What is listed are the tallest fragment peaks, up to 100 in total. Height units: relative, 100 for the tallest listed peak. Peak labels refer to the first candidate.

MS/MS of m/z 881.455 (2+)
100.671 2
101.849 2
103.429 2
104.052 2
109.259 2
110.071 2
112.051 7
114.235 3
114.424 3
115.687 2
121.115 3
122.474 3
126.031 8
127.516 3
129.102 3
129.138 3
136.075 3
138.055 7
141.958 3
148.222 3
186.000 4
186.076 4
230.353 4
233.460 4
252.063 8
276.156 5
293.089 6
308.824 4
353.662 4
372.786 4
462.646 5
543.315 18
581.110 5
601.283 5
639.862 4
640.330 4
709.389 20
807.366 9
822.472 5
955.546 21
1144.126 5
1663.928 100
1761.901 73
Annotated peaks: y2 (276.156), y5 (543.315), y7 (807.366), b6 (601.283), b9 (955.546), y1-H2O (129.102), y7-H3PO4 (709.389), y8-H3PO4 (822.472), p (1761.901)
Matches:
1) AVIDDSIKIPS[Phospho]PAVEK (strong, 90%)
Modifications: phosphorylation on S11; Elemental formula: C75H129N18O28P; Calculated monoisotopic mass: 1760.8961 Da; Explained intensity: 41%; Backbone bonds with an ion: 4 of 15; Protein: Uncharacterized protein (A0A913WV93); Position in protein: 398-413; Species: Exaiptasia diaphana

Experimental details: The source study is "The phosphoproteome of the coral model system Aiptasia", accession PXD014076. The origin of the sample is Exaiptasia diaphana. The sample: material: whole anemones; extract: TiO2 phosphopeptide enrichment after high pH fractionation. Enzymatic digestion was performed using trypsin. Fragment peaks have been charge-reduced to 1+ wherever their charge could be determined.